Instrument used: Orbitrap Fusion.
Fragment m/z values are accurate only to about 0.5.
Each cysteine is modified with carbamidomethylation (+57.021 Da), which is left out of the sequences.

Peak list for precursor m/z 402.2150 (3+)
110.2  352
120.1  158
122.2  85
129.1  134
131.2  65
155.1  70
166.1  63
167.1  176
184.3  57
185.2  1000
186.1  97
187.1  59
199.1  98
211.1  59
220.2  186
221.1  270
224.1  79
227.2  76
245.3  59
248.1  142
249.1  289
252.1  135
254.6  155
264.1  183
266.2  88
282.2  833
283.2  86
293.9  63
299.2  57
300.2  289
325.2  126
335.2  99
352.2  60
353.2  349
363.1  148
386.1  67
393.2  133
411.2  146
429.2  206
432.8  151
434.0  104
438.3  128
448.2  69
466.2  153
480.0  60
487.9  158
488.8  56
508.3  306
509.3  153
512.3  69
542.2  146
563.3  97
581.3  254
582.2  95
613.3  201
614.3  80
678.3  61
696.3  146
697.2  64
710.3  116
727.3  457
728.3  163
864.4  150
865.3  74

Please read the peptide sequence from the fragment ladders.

From precursor m/z 402.2150 and charge 3+, the neutral mass comes to 1203.623 Da.

y ladder (C-terminus first), start = water + proton (19.018):
y? 185.2: +166.2 = unidentified residues
y? 300.2: +115.0 = D
y? 429.2: +129.0 = E
y? 542.2: +113.0 = L/I
y? 613.3: +71.1 = A
y? 727.3: +114.0 = N
y? 864.4: +137.1 = H
How far from the last y ion to MH+? 340.2 = unidentified residues

Combined: <340.2>HNALED<166.2>. These steps give only the mass of each gap. L is written for L/I.

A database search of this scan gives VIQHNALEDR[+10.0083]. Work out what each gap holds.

VIQ weighs 340.211, for the gap of 340.2.
R[+10.0083] weighs 166.109, for the gap of 166.2.
Peptide mass: 1203.624 Da (calculated).

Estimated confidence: high, 99%
Assigned peaks:
- 110.2: Imm-H
- 167.1: y1-H2O
- 185.2: y1
- 282.2: y2-H2O
- 300.2: y2
- 411.2: y3-H2O
- 429.2: y3
- 432.8: y7 2+
- 487.9: y8-H2O 2+
- 542.2: y4
- 613.3: y5
- 614.3: y5 isotope
- 710.3: y6-NH3
- 727.3: y6
- 728.3: y6 isotope
- 864.4: y7
- 865.3: y7 isotope